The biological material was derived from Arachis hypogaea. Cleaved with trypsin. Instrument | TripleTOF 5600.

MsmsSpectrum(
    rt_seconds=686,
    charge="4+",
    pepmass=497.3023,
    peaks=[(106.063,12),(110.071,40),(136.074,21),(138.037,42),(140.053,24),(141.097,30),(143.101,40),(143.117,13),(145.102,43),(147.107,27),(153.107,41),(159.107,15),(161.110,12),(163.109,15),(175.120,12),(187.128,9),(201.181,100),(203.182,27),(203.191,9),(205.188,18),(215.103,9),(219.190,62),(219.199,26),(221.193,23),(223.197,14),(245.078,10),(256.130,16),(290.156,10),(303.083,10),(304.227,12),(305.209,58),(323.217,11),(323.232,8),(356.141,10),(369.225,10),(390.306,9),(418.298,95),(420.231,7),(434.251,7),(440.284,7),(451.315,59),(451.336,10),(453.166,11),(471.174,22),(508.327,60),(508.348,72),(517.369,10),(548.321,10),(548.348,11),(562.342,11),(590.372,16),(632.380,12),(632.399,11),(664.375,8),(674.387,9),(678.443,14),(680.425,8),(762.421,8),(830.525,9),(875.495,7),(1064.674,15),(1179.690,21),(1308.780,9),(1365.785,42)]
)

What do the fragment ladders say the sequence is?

At charge 4+, a precursor m/z of 497.3023 gives a neutral mass of 1985.180 Da.

Reading from the C-terminal end, the y series starts at water plus a proton (19.018):
y1 451.315: +432.297 = K(+304.21)
y2 508.348: +57.033 = G
y4 678.443: +170.095 = a gap, perhaps A + V, or G + L/I
From the end of the y ladder to the whole peptide (MH+): 1307.74 = a gap (residues unknown)

Starting from a proton (1.007), the b series reads from the N-terminus:
b1 418.298: +417.291 = L/I with the terminal +304.21
b2 517.369: +99.071 = V
b3 632.399: +115.030 = D
b? 1308.780: +676.381 = a gap (residues unknown)
b? 1365.785: +57.005 = G
From the final b ion to the whole peptide (MH+ minus water): 602.39 = a gap (residues unknown)

Joining the ladders at b 1365.785 and y 508.348: 113.06 = L/I

These steps get as far as [iTRAQ8plex]-LVD<676.381>GLGK[iTRAQ8plex], leaving the gaps open. I and L are not distinguished.

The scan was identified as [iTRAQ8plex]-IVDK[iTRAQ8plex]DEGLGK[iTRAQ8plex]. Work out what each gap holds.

676.381 = K[iTRAQ8plex]DE (calculated 676.370)
Peptide mass: 1985.193 Da (calculated).

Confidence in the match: high, 99%
Fragment matches: b1 418.30, y2 508.35, y1 451.32, b7 1365.79, b5++ 590.37, b4 1064.67, y4 678.44, b3 632.40, b2 517.37, a1 390.31, b7-H2O++ 674.39, b6 1308.78